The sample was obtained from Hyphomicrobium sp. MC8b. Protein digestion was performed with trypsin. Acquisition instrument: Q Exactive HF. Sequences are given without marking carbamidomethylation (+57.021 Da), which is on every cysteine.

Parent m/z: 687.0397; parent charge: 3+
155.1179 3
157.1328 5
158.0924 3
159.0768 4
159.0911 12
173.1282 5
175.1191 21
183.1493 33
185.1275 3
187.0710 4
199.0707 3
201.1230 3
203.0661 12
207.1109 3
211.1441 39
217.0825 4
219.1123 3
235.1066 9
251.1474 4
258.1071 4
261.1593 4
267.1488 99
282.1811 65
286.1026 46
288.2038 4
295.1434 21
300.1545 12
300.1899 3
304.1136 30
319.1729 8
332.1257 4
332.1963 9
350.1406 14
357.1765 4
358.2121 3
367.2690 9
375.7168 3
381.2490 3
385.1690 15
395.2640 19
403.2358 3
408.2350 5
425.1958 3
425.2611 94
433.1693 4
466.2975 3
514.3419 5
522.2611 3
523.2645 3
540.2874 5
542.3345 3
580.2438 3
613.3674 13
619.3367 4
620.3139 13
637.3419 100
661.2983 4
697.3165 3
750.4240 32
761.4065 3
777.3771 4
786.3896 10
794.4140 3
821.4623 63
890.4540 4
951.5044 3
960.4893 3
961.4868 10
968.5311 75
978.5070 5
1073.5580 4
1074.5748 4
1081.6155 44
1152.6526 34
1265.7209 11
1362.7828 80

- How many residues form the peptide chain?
  A total of 18 residues.

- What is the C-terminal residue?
  The residue is arginine (R).

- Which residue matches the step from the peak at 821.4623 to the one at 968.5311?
  The gap is 147.0688, which matches phenylalanine (F), residue mass 147.0684.

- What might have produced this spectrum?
  FFSDTVPLALFALPDHIR
Estimated probability: 99%
Alternative assignments: -

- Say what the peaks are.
  637.3419: y5+; 267.1488: a2+; 425.2611: y3+; 1362.7828: y12+; 968.5311: y8+; 282.1811: internal-PLA; 821.4623: y7+; 286.1026: internal-SDT-H2O; 1081.6155: y9+; 211.1441: internal-PL; 1152.6526: y10+; 183.1493: internal-PL-CO; 750.4240: y6+; 304.1136: internal-SDT; 175.1191: y1+; 295.1434: b2+; 395.2640: internal-PLAL; 620.3139: y5-NH3+; 613.3674: internal-PLALFA; 203.0661: internal-SD; 1265.7209: y11+; 235.1066: internal-FS; 332.1963: internal-ALF; 319.1729: y5++; 540.2874: y4+; 173.1282: internal-TV-CO; 408.2350: y3-NH3+; 157.1328: internal-LA-CO; 288.2038: y2+; 1073.5580: b10-H2O+; 619.3367: y5-H2O+; 261.1593: internal-LF; 217.0825: internal-DT; 158.0924: y1-NH3+; 185.1275: internal-LA; 542.3345: internal-PLALF; 403.2358: internal-ALFA; 960.4893: b9-H2O+; 523.2645: y4-NH3+; 951.5044: y8-NH3+; 219.1123: internal-FA; 381.2490: internal-VPLA; 201.1230: internal-TV; 375.7168: y6++; 697.3165: b6+; 207.1109: internal-FS-CO; 580.2438: b5-H2O+; 199.0707: internal-DT-H2O

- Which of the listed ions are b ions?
  b2 and b6.